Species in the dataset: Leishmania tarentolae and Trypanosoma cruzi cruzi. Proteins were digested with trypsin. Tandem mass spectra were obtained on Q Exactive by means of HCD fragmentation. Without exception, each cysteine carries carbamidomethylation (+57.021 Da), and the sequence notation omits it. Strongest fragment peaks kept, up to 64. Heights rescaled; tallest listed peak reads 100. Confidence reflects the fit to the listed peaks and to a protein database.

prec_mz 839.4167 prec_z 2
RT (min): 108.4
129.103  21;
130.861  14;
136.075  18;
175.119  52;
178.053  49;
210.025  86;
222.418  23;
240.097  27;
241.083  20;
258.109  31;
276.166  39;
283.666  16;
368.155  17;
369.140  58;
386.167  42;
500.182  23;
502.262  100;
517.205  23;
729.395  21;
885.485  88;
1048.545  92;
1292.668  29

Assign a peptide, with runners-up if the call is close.
QEQMLYGVNIPETR
Probability correct: 99%

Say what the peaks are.
imm. Y: 136.075
y1: 175.119
b2-H2O: 240.097
b2-NH3: 241.083
b2: 258.109
y2: 276.166
b3-H2O: 368.155
b3-NH3: 369.140
b3: 386.167
b4-NH3: 500.182
y4: 502.262
b4: 517.205
y6: 729.395
y8: 885.485
y9: 1048.545
y11: 1292.668

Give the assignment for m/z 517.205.
For m/z 517.205, the assignment is b4: the first 4 residues (QEQM), charge 1+.

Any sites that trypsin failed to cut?
Missed sites: 0.

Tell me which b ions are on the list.
b2, b3 and b4.